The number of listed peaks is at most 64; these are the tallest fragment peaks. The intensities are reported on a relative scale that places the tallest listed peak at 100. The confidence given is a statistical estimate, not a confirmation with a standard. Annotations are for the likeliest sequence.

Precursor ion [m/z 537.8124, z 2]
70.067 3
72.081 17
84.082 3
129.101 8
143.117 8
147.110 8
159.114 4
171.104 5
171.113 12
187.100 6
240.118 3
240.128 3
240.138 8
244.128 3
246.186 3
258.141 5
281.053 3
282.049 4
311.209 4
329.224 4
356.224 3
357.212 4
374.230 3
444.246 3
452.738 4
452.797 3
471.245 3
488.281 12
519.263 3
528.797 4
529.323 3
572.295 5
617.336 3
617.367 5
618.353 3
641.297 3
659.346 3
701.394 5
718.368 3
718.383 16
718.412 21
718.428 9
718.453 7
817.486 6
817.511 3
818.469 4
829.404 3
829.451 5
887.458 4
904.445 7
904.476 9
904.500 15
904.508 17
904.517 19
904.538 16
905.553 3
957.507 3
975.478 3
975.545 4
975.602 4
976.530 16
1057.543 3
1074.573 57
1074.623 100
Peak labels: immonium V at 72.081, immonium K-NH3 at 84.082, y1-H2O at 129.101, a2 at 143.117, y1 at 147.110, b2 at 171.113, b3-H2O at 240.138, y2 at 246.186, b3 at 258.141, a4 at 329.224, b4 at 357.212, y3 at 374.230, y8-NH3++ at 444.246, y4-H2O at 471.245, y9++ at 488.281, p-H2O++ at 528.797, y5 at 617.367, b7 at 701.394, y6 at 718.412, y7 at 817.486, b8 at 829.451, y8-NH3 at 887.458, y8 at 904.508, y9-H2O at 957.507, y9 at 975.545, p at 1074.623
Rank 1: VASVTKDQVK (secure, 99%)
Mods: none | Molecular formula: C46H83N13O16 | Theoretical neutral mass: 1073.6081 Da | Explained intensity: 50% | Bond coverage: 8 of 9 | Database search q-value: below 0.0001 | From protein: Large ribosomal subunit protein uL11 (rplK, A5VIA4) | Species: Limosilactobacillus reuteri | Observed mass: 1073.610 Da | Residues whose order the peaks leave open: K6-D7

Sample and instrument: Sample details: organism: Lactobacillus reuteri; strain: ATCC 23272; material: cell pellet; time: 60 h growth; medium: MRS broth, anaerobic. The protein sample was treated with trypsin for digestion. Spectra from TripleTOF 5600.